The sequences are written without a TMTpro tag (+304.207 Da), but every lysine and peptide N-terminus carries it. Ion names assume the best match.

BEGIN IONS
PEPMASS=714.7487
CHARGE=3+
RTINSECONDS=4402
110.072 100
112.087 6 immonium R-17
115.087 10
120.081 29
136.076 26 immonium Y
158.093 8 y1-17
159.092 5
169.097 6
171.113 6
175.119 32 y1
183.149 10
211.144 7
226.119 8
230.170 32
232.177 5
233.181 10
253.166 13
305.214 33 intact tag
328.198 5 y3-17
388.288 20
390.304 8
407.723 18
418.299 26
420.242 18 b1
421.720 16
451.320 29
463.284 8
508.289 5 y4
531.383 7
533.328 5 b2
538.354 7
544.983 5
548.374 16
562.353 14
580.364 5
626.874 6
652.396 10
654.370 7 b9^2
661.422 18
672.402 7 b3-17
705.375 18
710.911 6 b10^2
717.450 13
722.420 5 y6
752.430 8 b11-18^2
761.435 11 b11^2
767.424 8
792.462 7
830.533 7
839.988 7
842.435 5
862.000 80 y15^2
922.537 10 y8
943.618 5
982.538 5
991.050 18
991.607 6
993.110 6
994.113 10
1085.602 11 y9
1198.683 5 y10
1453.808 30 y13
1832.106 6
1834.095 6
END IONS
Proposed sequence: DLRPGTLYSLTLYGLR
Probability: 99%
Molecular formula: C92[13C]7H161N23[15N]2O27; Theoretical neutral mass: 2141.2169 Da; Precursor error: +3.4 ppm; Explained intensity: 36%; Bonds covered: 11 of 15; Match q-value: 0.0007; Residues whose order the peaks leave open: P4-T6, Y13-L15

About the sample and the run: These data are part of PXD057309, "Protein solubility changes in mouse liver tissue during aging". The sample was obtained from Mus musculus. Conditions of this sample: run type: fraction series; material: liver; fraction: 15. Digested with trypsin. Mass spectrometer Orbitrap Exploris 480, fragmentation HCD.